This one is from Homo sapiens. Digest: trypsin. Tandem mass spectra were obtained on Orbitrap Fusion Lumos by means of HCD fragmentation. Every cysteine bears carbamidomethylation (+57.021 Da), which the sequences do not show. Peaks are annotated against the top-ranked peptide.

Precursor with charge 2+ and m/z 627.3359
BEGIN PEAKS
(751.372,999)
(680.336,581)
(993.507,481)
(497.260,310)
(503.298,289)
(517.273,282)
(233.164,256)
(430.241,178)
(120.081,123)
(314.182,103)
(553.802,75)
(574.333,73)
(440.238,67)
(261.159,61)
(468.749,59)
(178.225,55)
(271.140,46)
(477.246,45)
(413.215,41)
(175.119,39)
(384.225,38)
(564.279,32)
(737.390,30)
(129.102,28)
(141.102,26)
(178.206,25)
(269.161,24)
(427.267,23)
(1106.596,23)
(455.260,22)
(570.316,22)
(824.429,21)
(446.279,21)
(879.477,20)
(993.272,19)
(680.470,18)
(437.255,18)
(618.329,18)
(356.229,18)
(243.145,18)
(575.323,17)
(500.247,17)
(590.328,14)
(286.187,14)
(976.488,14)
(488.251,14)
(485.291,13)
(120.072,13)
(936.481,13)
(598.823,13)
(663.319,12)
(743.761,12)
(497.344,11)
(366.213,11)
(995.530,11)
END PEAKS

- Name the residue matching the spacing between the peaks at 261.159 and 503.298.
  The gap equals 242.139 and corresponds to lysine (K) with a diglycine remnant of ubiquitin, which has a residue mass of 242.138.

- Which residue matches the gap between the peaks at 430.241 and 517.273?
  They sit 87.032 apart, and that matches serine (S) (residue mass 87.032).

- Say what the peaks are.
    120.08 F immonium
  175.12 y1+
  233.16 a2+
  261.16 b2+
  286.19 internal K(+114.04)A-CO
  314.18 internal K(+114.04)A
  356.23 internal LK(+114.04)
  413.22 y4-NH3+
  427.27 internal LK(+114.04)A
  430.24 y4+
  477.25 internal K(+114.04)AY
  485.29 b3-H2O+
  488.25 b8-NH3++
  497.26 y8++
  500.25 y5-NH3+
  503.30 b3+
  517.27 y5+
  553.80 y9++
  564.28 internal K(+114.04)AYS
  574.33 b4+
  590.33 internal LK(+114.04)AY
  618.33 parent-H2O++
  680.34 y6+
  751.37 y7+
  824.43 b6+
  976.49 y8-NH3+
  993.51 y8+
  1106.60 y9+

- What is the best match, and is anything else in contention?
  FLK(+114.04)AYSPASR
Confidence in the match: very high, 99%

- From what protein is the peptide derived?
  E3 ubiquitin-protein ligase RNF213 (RNF213, Q63HN8), residues 4204 to 4213.

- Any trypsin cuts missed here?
  The peptide contains none.

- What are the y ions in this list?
  y1, y4, y5, y6, y7, y8 and y9.

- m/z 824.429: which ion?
  Peak at m/z 824.429, assigned b6+: the first 6 residues (FLKAYS), charge 1+.